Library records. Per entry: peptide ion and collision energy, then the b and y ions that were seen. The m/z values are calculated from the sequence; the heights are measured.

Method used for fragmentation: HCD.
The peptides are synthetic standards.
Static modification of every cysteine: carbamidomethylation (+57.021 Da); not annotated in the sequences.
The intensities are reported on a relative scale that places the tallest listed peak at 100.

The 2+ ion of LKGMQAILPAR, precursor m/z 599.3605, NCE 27
175.119 13 y1
242.186 26 b2
343.209 17 y3
456.293 11 y4
542.818 41 y10 2+
569.377 15 y5
629.344 5 b6
640.414 22 y6
742.428 11 b7
768.473 27 y7
855.512 12 b8
899.513 8 y8
956.535 100 y9

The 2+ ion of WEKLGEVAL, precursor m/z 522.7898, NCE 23
132.102 75 y1
203.139 100 y2
302.207 9 y3
316.129 28 b2
372.190 3 b6 2+
421.724 35 b7 2+
431.250 1 y4
444.224 4 b3
457.243 81 b8 2+
488.271 2 y5
557.308 5 b4
601.356 4 y6
614.330 3 b5
729.451 33 y7
743.372 15 b6
842.441 46 b7
858.493 17 y8
913.478 40 b8

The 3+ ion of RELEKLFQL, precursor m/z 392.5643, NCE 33
132.102 97 y1
286.151 43 b2
385.232 31 b6 2+
399.235 45 b3
458.766 20 b7 2+
528.278 100 b4
656.373 76 b5
769.457 17 b6

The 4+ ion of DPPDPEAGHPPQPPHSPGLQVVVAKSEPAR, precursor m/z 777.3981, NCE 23
175.119 4 y1
213.087 83 b2
310.140 20 b3
343.209 12 y3
344.193 3 y6 2+
379.711 6 y7 2+
425.167 49 b4
429.246 8 y8 2+
472.251 4 y4
478.780 4 y9 2+
522.219 1 b5
528.314 1 y10 2+
558.981 2 y16 3+
559.283 22 y5
592.343 1 y11 2+
619.775 7 b12 2+
623.683 41 y18 3+
651.262 3 b6
684.657 4 b20 3+
687.378 13 y6
698.720 2 y20 3+
717.680 9 b21 3+
722.299 4 b7
725.922 15 y14 2+
731.071 72 y21 3+
750.703 8 b22 3+
758.416 19 y7
776.757 5 y22 3+
783.726 5 b23 3+
785.358 2 b15 2+
795.764 9 y23 3+
819.443 9 y24 3+
828.874 5 b16 2+
857.484 14 y8
862.458 2 y25 3+
886.494 4 y17 2+
894.809 90 y26 3+
916.380 13 b9
922.128 2 b27 3+
933.151 16 y27 3+
935.021 13 y18 2+
956.552 5 y9
965.502 100 y28 3+
1026.482 4 b20 2+
1076.016 2 b21 2+
1096.103 10 y21 2+
1125.551 3 b22 2+
1175.085 2 b23 2+
1210.603 2 b24 2+
1238.544 5 b12
1450.838 2 y14

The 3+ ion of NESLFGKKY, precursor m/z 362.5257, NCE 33
182.081 46 y1
244.093 8 b2
248.150 48 y4 2+
310.176 81 y2
321.684 100 y5 2+
378.226 33 y6 2+
421.742 19 y7 2+
438.271 18 y3
495.293 89 y4
642.361 93 y5
755.445 3 y6

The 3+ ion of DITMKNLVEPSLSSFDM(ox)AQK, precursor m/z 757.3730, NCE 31
147.113 23 y1
229.118 34 b2
275.171 10 y2
330.166 27 b3
346.208 14 y3
408.718 5 b7 2+
458.252 8 b8 2+
461.206 8 b4
493.244 26 y4
521.747 2 y9 2+
522.773 4 b9 2+
571.300 6 b10 2+
589.301 13 b5
608.271 26 y5
613.790 52 y11 2+
703.344 31 b6
755.339 32 y6
758.390 15 b14 2+
816.428 74 b7
842.371 49 y7
915.497 31 b8
929.403 100 y8
1021.500 3 y18 2+
1042.487 23 y9
1044.539 46 b9
1129.519 23 y10
1226.572 41 y11
1228.624 12 b11
1355.615 5 y12

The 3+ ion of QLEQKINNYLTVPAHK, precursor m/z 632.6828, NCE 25
147.113 3 y1
242.150 5 b2
284.172 1 y2
326.692 1 y6 2+
371.193 1 b3
383.235 4 y7 2+
452.262 21 y4
464.766 1 y8 2+
484.762 1 b8 2+
521.788 1 y9 2+
551.330 8 y5
566.293 7 b9 2+
622.835 4 b10 2+
627.346 100 b5
635.351 1 y11 2+
652.378 38 y6
673.359 3 b11 2+
699.399 3 y12 2+
740.430 1 b6
763.428 3 y13 2+
765.462 26 y7
827.949 17 y14 2+
884.491 3 y15 2+
928.525 3 y8

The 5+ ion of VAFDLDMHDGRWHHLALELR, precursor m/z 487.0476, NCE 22
171.113 48 b2
175.119 2 y1
288.203 10 y2
357.729 2 y6 2+
417.246 4 y3
426.259 8 y7 2+
463.262 25 y11 3+
501.604 3 y12 3+
530.330 11 y4
547.290 9 y13 3+
590.970 15 y14 3+
601.367 26 y5
629.313 36 y15 3+
661.319 5 b6
667.008 51 y16 3+
705.350 100 y17 3+
714.451 5 y6
754.373 15 y18 3+

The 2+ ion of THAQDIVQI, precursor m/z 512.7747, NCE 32
132.102 40 y1
239.114 21 b2
260.160 15 y2
310.151 10 b3
438.210 7 b4
553.237 78 b5
666.321 100 b6
765.389 47 b7
893.448 9 b8

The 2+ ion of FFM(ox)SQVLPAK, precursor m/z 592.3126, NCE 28
147.113 24 y1
218.150 7 y2
295.144 24 b2
315.203 100 y3
428.287 22 y4
442.180 12 b3
445.244 7 y8 2+
518.778 22 y9 2+
527.355 9 y5
655.414 4 y6
657.270 6 b5
742.446 51 y7
756.339 13 b6
869.423 13 b7
889.481 48 y8
1036.550 5 y9